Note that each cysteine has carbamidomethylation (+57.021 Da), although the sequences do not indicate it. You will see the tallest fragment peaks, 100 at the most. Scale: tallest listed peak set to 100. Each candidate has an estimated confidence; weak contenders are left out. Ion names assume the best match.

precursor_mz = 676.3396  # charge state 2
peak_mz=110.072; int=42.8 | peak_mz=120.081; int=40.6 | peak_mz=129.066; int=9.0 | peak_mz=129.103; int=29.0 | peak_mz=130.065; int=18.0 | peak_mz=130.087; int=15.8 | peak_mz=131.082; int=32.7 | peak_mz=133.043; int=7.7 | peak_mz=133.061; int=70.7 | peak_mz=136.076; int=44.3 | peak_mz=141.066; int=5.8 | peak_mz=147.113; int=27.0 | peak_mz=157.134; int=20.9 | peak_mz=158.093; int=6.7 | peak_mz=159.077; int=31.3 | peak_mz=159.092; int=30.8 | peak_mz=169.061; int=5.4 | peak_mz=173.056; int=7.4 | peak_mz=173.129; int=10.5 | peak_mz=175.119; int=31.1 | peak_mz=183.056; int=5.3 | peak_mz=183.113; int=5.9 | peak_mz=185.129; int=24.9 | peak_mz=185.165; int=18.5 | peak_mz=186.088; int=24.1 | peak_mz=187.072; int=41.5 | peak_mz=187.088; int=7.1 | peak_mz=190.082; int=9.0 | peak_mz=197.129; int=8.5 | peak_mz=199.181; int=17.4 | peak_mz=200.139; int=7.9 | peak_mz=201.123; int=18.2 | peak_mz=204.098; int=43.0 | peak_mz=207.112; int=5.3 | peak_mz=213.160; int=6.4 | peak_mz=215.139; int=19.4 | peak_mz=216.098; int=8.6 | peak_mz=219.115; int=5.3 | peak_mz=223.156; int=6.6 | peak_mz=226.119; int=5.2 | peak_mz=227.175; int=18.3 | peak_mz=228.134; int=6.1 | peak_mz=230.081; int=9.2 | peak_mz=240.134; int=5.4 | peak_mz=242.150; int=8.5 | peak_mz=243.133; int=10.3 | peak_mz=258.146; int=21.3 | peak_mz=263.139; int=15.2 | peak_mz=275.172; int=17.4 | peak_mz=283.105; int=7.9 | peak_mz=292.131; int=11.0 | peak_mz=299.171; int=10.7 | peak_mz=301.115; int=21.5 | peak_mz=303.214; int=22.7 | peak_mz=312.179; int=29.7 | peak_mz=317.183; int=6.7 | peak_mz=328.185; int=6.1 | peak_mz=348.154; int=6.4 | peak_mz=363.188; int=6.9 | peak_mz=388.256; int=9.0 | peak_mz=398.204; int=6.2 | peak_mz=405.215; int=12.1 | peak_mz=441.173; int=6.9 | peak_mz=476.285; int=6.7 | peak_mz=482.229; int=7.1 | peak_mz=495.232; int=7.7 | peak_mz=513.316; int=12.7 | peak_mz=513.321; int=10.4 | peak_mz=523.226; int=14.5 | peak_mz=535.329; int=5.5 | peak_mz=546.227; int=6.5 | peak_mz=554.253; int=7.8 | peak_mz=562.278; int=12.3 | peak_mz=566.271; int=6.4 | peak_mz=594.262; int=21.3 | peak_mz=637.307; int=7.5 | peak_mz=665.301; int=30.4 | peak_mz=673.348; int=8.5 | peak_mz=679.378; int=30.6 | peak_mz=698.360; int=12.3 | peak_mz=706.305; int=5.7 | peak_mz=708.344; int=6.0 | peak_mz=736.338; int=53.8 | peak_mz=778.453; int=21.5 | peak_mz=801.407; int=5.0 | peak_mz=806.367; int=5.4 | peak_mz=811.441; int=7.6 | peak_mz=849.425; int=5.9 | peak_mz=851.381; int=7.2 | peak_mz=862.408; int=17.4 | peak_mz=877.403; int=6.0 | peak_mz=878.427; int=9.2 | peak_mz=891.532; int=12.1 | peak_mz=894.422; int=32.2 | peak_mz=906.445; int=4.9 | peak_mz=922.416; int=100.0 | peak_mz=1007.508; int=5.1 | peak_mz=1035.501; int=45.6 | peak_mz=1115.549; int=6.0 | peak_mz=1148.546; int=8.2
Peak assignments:
133.061,y1 +N
204.098,y2 +A
317.183,y3 +L
129.066,b2 +AG
523.226,b5 +EQH
594.262,b6 +A
665.301,b7 +A
736.338,b8 +A
922.416,b9 +W
1035.501,b10 +I
186.088,y2-18
187.072,y2-17
299.171,y3-18
495.232,a5
566.271,a6
637.307,a7
708.344,a8
894.422,a9
1007.508,a10
110.072,imm. H
159.092,imm. W
Proposed peptides:
- AGEQHAAAWILAN, confident
Modified residues: none; Chemical formula: C60H90N18O18; Monoisotopic mass: 1350.6680 Da; Precursor error: -2.5 ppm; Intensity explained: 38%; Backbone bonds with an ion: 9 of 12; Neutral mass: 1350.665 Da; Cleavage: one end was not made by the enzyme

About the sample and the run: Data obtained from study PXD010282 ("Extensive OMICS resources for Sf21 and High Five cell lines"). Species in the dataset: Spodoptera frugiperda and Trichoplusia ni. Sample conditions: strain: Sf21; material: cells; extract: tryptic peptides, high pH reversed-phase prefractionated; method: MaxQuant Andromeda peak list, HCD FTMS. The peptides come from proteins digested with trypsin. Processing: isotope clusters collapsed and converted to charge 1; other peaks left as measured.